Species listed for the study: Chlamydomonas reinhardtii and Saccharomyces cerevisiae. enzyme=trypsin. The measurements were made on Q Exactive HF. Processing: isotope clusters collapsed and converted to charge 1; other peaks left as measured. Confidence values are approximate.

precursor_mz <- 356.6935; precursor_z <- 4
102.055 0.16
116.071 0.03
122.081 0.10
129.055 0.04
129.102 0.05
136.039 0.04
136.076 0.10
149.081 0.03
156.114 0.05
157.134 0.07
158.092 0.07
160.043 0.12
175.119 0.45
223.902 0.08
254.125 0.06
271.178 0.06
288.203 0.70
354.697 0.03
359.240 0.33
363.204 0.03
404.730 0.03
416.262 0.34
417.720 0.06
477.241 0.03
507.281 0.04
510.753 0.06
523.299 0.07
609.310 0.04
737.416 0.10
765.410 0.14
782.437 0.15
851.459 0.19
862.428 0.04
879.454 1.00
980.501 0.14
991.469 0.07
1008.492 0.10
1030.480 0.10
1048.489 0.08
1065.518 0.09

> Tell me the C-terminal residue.
Arginine, written R.

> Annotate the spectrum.
175.12 -> y1 +R, 288.20 -> y2 +I, 359.24 -> y3 +A, 416.26 -> y4 +G, 354.70 -> b6++, 765.41 -> b7 +G, 879.45 -> b8 +N, 1008.49 -> b9 +E, 1065.52 -> b10 +G, 158.09 -> y1-NH3, 271.18 -> y2-NH3, 254.13 -> b2-NH3, 507.28 -> b4-NH3, 862.43 -> b8-NH3, 991.47 -> b9-NH3, 1048.49 -> b10-NH3, 737.42 -> a7, 851.46 -> a8, 980.50 -> a9, 609.31 -> PRPSGN internal, 102.06 -> immonium E

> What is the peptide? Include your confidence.
NRPRPSGNEGAIR
Confidence in the match: 0.99

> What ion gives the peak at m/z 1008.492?
m/z 1008.492 corresponds to b9, i.e. the first 9 residues (NRPRPSGNE), charge 1+.